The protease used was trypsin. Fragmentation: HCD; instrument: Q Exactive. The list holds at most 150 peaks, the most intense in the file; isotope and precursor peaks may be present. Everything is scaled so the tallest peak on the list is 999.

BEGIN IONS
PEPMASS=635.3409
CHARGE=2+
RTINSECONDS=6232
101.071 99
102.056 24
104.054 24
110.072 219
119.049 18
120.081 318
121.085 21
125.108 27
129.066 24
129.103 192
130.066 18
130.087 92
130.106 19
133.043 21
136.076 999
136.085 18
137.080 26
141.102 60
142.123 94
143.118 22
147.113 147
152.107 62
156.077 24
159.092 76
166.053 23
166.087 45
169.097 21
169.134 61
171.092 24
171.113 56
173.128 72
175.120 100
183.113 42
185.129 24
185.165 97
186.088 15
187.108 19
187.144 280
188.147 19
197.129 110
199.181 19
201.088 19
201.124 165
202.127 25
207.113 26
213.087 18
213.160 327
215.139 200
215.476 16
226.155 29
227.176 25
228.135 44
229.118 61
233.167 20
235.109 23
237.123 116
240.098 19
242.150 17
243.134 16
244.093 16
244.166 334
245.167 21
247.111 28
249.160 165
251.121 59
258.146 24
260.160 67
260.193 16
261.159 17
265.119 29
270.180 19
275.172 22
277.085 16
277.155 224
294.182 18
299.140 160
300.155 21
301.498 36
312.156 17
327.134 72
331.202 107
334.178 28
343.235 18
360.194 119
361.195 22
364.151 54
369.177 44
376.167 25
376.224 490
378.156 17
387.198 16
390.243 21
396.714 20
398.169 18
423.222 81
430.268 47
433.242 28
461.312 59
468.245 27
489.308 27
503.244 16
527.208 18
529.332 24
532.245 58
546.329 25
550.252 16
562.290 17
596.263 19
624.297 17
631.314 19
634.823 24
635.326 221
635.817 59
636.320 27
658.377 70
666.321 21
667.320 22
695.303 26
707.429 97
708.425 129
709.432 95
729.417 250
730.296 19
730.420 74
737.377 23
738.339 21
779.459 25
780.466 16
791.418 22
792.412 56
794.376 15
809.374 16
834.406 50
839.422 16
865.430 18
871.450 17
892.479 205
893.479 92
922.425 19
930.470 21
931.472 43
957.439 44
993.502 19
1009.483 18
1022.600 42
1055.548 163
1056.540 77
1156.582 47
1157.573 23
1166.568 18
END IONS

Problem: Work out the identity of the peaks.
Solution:
- 147.113: y1 +K
- 244.166: y2 +P
- 343.235: y3 +V
- 430.268: y4 +S
- 529.332: y5 +V
- 658.377: y6 +E
- 729.417: y7 +A
- 892.479: y8 +Y
- 1055.548: y9 +Y
- 1156.582: y10 +T
- 215.139: b2 +LT
- 129.103: y1-H2O
- 130.087: y1-NH3
- 226.155: y2-H2O
- 197.129: b2-H2O
- 360.194: b3-H2O
- 187.144: a2
- 300.155: internal AEV
- 364.151: internal YAE
- 398.169: internal YYA
- 102.056: immonium E
- 136.076: immonium Y
- 130.106: y1-H2O isotope
- 137.080: immonium Y isotope
- 188.147: a2 isotope
- 245.167: y2 isotope
- 361.195: b3-H2O isotope
- 730.420: y7 isotope
- 893.479: y8 isotope

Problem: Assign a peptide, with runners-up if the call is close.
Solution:
1) LTYYAEVSVPK: 0.99

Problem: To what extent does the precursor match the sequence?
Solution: The computed m/z is 635.3399; the error is therefore +1.6 ppm.

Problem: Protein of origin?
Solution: Leukotriene A(4) hydrolase (RCJMB04_17k12, Q5ZJJ6, Gallus gallus), residues 155 to 165; the same sequence is also encoded elsewhere (other genes: 1).

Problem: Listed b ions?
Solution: b2.

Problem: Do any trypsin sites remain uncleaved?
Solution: Missed cleavages: none.